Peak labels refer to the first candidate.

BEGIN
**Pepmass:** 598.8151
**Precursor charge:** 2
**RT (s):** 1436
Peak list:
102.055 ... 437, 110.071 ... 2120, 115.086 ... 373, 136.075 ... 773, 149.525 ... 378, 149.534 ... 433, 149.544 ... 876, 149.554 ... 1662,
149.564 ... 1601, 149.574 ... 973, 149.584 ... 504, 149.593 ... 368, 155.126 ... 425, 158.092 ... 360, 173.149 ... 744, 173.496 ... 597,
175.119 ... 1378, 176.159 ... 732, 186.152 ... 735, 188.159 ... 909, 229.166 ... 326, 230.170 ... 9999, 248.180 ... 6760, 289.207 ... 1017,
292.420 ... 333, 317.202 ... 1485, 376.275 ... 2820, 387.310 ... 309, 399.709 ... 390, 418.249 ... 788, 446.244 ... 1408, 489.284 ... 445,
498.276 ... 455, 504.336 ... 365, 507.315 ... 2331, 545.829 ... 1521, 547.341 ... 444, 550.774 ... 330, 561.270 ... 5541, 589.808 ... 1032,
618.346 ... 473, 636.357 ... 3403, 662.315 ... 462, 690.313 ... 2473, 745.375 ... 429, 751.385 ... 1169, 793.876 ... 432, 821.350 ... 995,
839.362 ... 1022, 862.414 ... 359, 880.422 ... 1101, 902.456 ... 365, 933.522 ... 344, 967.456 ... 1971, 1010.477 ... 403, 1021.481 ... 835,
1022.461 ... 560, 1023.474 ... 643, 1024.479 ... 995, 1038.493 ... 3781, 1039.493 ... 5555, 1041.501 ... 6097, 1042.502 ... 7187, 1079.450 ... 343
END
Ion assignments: 175.119 -> y1 +R | 636.357 -> y5 | 751.385 -> y6 +D | 880.422 -> y7 +E | 317.202 -> b1 +(tmt)-S | 446.244 -> b2 +E | 561.270 -> b3 +D | 158.092 -> y1-NH3 | 862.414 -> y7-H2O | 289.207 -> a1 | 418.249 -> a2 | 589.808 -> precursor-H2O 2+ | 102.055 -> Imm-E | 110.071 -> Imm-H | 230.170 -> tag ion
Proposed peptide: (tmt)-SEDQHPVR
Probability: 95%
Calculated mass: 1195.6148 Da | Precursor error: +0.7 ppm | Intensity explained: 33% | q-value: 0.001 | Protein: Protein transport protein sec16 (A0A4X1U6G3) | Position in protein: 982-989 | Taxon: Sus scrofa | Observed mass: 1195.616 Da

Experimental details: The analysed material came from Sus scrofa domesticus. Proteolysis: trypsin. The peptide ions were fragmented by HCD; the mass spectrometer was Orbitrap Fusion.